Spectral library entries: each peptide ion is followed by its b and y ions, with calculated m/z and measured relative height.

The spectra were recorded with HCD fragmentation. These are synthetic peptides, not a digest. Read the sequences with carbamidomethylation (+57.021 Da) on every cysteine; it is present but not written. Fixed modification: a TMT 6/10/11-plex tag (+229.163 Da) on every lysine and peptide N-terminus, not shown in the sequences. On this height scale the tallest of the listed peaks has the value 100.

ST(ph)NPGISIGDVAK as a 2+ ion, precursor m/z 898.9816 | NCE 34
- ion at 317.202, 37 b1
- ion at 376.276, 76 y1
- ion at 447.313, 47 y2
- ion at 498.216, 31 b2
- ion at 546.381, 100 y3
- ion at 593.356, 6 y10++
- ion at 612.259, 35 b3
- ion at 661.408, 11 y4
- ion at 709.312, 2 b4
- ion at 718.430, 49 y5
- ion at 766.333, 5 b5
- ion at 831.514, 19 y6
- ion at 879.417, 12 b6
- ion at 918.546, 52 y7
- ion at 1031.630, 9 y8
- ion at 1088.651, 12 y9
- ion at 1185.704, 61 y10
- ion at 1251.582, 6 b10
- ion at 1299.747, 28 y11

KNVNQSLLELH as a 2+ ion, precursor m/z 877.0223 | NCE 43
- ion at 156.077, 100 y1
- ion at 269.161, 14 y2
- ion at 398.203, 3 y3
- ion at 521.824, 42 b5++
- ion at 565.340, 66 b6++
- ion at 587.428, 18 b1
- ion at 621.882, 21 b7++
- ion at 678.424, 5 b8++
- ion at 701.471, 14 b2
- ion at 742.945, 3 b9++
- ion at 800.539, 6 b3
- ion at 914.582, 12 b4
- ion at 1042.641, 8 b5
- ion at 1129.673, 8 b6
- ion at 1242.757, 5 b7
- ion at 1355.841, 3 b8
- ion at 1484.884, 1 b9

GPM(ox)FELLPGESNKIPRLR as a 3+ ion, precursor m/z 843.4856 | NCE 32
- ion at 175.119, 56 y1
- ion at 287.192, 67 b1
- ion at 288.203, 17 y2
- ion at 506.353, 15 y6++
- ion at 531.280, 15 b3
- ion at 541.357, 37 y4
- ion at 563.375, 10 y7++
- ion at 606.891, 100 y8++
- ion at 654.441, 8 y5
- ion at 678.348, 4 b4
- ion at 748.449, 88 y11++
- ion at 804.991, 25 y12++
- ion at 807.391, 27 b5
- ion at 861.533, 48 y13++
- ion at 920.475, 19 b6
- ion at 926.054, 19 y14++
- ion at 938.008, 10 b13++
- ion at 994.550, 10 b14++
- ion at 999.589, 19 y15++
- ion at 1033.559, 15 b7
- ion at 1121.127, 8 b16++
- ion at 1121.633, 10 y17++
- ion at 1177.669, 13 b17++
- ion at 1316.676, 6 b10
- ion at 1495.891, 12 y11

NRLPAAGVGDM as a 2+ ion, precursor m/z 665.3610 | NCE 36
- ion at 150.058, 29 y1
- ion at 265.085, 17 y2
- ion at 322.107, 6 y3
- ion at 344.213, 5 b1
- ion at 391.248, 7 b5++
- ion at 421.175, 4 y4
- ion at 426.766, 9 b6++
- ion at 455.277, 34 b7++
- ion at 478.197, 2 y5
- ion at 500.314, 13 b2
- ion at 504.811, 21 b8++
- ion at 533.322, 17 b9++
- ion at 549.234, 2 y6
- ion at 590.835, 100 b10++
- ion at 613.398, 5 b3
- ion at 717.324, 5 y8
- ion at 781.488, 5 b5
- ion at 852.525, 4 b6
- ion at 909.547, 13 b7
- ion at 1008.615, 4 b8
- ion at 1065.637, 3 b9
- ion at 1180.664, 3 b10

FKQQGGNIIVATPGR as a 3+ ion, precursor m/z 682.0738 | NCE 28
- ion at 175.119, 18 y1
- ion at 329.193, 24 y3
- ion at 367.752, 10 b2++
- ion at 377.239, 8 b1
- ion at 430.241, 11 y4
- ion at 431.781, 15 b3++
- ion at 495.810, 20 b4++
- ion at 501.278, 25 y5
- ion at 524.321, 10 b5++
- ion at 552.832, 12 b6++
- ion at 600.346, 40 y6
- ion at 609.853, 100 b7++
- ion at 666.395, 78 b8++
- ion at 713.430, 39 y7
- ion at 722.937, 53 b9++
- ion at 734.497, 2 b2
- ion at 772.472, 26 b10++
- ion at 807.990, 16 b11++
- ion at 826.515, 10 y8
- ion at 834.491, 13 y14++
- ion at 858.514, 8 b12++
- ion at 862.555, 3 b3
- ion at 935.551, 12 b14++
- ion at 940.557, 5 y9
- ion at 990.614, 2 b4
- ion at 997.579, 6 y10
- ion at 1047.635, 1 b5
- ion at 1054.600, 17 y11
- ion at 1104.657, 1 b6
- ion at 1182.659, 7 y12
- ion at 1218.700, 5 b7
- ion at 1310.718, 6 y13
- ion at 1331.784, 2 b8